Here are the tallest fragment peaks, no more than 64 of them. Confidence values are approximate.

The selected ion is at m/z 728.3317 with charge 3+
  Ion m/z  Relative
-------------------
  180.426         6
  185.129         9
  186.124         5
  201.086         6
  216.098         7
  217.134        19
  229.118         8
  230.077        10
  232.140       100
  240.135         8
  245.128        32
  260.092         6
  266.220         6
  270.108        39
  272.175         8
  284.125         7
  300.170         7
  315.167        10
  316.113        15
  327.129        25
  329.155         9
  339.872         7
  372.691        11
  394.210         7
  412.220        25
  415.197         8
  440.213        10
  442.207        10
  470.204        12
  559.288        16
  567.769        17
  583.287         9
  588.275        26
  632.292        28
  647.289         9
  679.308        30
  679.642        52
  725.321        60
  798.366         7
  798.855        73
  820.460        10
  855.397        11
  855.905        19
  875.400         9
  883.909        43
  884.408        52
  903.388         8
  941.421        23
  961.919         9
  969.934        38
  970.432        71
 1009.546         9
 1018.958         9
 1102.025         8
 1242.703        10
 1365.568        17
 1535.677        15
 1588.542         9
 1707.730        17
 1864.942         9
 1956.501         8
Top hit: FPGDGLFGEEFNERPSGN[+0.9840]GR
Estimated confidence: fairly confident, 95%
Modifications: deamidation on N18 | Mass error: +0.8 ppm | Intensity explained: 71% | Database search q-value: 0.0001 | From protein: Histidinol-phosphatase (imp, Q8KCJ1) | Protein positions: 60-79 | Taxon: Chlorobaculum tepidum | Order taken from the database: G8-E9, F11-E13, P15-N18, G19-R20
Interpreted peaks:
* 232.140 = y2
* 588.275 = y6
* 372.691 = y7++
* 567.769 = y10++
* 632.292 = y11++
* 725.321 = y13++
* 798.855 = y14++
* 855.397 = y15++
* 883.909 = y16++
* 941.421 = y17++
* 969.934 = y18++
* 679.308 = y19+++
* 245.128 = b2
* 798.366 = b14++
* 329.155 = y3-H2O
* 970.432 = y9-NH3
* 875.400 = y16-NH3++
* 217.134 = a2
* 230.077 = internal-GDG
* 270.108 = internal-PGD
* 316.113 = internal-GEE
* 327.129 = internal-PGDG
* 440.213 = internal-PGDGL
* 679.642 = y19+++ M+1
* 855.905 = y15++ M+1
* 884.408 = y16++ M+1

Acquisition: Derived from Chlorobaculum tepidum TLS. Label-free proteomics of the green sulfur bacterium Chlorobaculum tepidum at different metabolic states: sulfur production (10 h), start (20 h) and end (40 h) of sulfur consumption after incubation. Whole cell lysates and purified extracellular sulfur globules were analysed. Recorded for this sample: material: whole cell lysate; time: 40 hours post incubation. The peptides come from proteins digested with trypsin. The method of fragmentation was HCD.